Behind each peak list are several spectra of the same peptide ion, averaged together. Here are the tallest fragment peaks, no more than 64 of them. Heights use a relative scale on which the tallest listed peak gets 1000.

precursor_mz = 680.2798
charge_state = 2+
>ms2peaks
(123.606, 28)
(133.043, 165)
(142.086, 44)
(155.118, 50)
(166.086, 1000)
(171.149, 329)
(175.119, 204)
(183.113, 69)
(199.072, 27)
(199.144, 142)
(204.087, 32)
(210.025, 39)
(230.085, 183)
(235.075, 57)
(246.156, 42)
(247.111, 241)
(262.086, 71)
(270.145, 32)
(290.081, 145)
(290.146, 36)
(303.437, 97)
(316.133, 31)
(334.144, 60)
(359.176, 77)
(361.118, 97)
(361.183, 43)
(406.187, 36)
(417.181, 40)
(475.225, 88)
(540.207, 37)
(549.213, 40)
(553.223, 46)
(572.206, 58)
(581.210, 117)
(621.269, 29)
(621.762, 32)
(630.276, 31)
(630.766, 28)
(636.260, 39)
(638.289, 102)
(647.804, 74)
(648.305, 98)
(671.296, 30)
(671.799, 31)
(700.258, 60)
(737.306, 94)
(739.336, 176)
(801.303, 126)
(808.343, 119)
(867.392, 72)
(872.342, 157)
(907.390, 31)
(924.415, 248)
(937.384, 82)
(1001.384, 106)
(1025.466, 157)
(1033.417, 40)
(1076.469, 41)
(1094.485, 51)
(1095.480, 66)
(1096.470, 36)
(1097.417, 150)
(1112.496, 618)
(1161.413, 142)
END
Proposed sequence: VVC[+57.0215]EATM[+15.9949]M[+15.9949]C[+57.0215]AR [99%]
Modifications: carbamidomethylation on C3, oxidation on M7, oxidation on M8 and carbamidomethylation on C9; Calculated mass: 1358.5451 Da; Intensity explained: 35%; Species: Escherichia coli
Annotation: [(133.043, "Imm-C(cam)"), (171.149, "a2"), (175.119, "y1"), (199.144, "b2"), (246.156, "y2"), (359.176, "b3"), (361.118, "int. C[+57.0215]EA"), (406.187, "y3"), (549.213, "y9-64^2"), (553.223, "y4"), (572.206, "y9-18^2"), (581.210, "y9^2"), (636.260, "y5-64"), (700.258, "y5"), (737.306, "y6-64"), (801.303, "y6"), (808.343, "y7-64"), (872.342, "y7"), (937.384, "y8-64"), (1001.384, "y8"), (1097.417, "y9-64"), (1161.413, "y9")]

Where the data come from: Species: Escherichia coli. MS/MS fragmentation: HCD.